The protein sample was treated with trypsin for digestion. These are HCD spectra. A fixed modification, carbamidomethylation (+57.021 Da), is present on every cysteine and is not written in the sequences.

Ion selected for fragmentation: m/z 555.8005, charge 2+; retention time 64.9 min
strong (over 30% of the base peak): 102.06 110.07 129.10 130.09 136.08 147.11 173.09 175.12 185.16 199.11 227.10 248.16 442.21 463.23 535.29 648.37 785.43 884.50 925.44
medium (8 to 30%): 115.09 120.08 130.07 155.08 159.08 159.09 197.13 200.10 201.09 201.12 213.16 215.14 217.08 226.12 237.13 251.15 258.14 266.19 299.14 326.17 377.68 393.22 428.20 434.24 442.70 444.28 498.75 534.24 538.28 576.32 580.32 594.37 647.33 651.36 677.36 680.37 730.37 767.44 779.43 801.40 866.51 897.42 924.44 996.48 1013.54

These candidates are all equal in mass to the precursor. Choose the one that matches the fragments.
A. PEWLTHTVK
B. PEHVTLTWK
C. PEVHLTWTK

PEVHLTWTK, candidate C. Matched b and y ions stand at 4 for A, 8 for B and 14 for C.

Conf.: very strong
Explained peaks: 227.10 b2, 129.10 y1-H2O, 110.07 H immonium, 199.11 a2, 147.11 y1, 463.23 b4, 785.43 y6, 248.16 y2, 535.29 y4, 130.09 y1-NH3, 648.37 y5, 884.50 y7, 102.06 E immonium, 326.17 b3, 393.22 y6^2, 159.09 W immonium, 1013.54 y8, 215.14 int LT, 434.24 y3, 576.32 b5, 677.36 b6, 251.15 int HL, 237.13 int VH, 538.28 int HLTW, 197.13 int LT-H2O